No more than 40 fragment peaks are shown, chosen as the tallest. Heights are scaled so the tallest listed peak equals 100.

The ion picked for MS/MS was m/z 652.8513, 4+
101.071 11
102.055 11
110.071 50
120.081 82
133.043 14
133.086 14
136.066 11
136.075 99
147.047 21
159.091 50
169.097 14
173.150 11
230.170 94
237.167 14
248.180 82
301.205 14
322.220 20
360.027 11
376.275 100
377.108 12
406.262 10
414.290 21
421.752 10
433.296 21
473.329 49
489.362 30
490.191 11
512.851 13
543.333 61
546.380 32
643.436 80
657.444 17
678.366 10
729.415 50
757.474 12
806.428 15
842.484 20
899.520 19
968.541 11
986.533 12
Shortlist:
#1 (+229.16)-ALEWLGSIDTGGNSGYNPGLK(+229.16) at M+1, highly likely, 90%
Modified residues: a TMT 6/10/11-plex tag on the N-terminus and a TMT 6/10/11-plex tag on K21; Theoretical neutral mass: 2606.3746 Da; Bonds covered: 12 of 20
Annotated peaks: 376.275 = y1, 136.075 = Imm-Y, 230.170 = whole tag, 643.436 = y4, 543.333 = b3, 159.091 = Imm-W, 729.415 = b4, 546.380 = y3, 489.362 = y2, 414.290 = b2, 322.220 = y4++, 842.484 = b5, 899.520 = b6, 301.205 = b1, 757.474 = y5, 986.533 = b7, 102.055 = Imm-E, 968.541 = b7-H2O

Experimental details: The sample material stems from Bos taurus. Experimental condition: strain: Holstein; material: blood plasma. Cleaved with trypsin. Data acquired on Q Exactive Plus.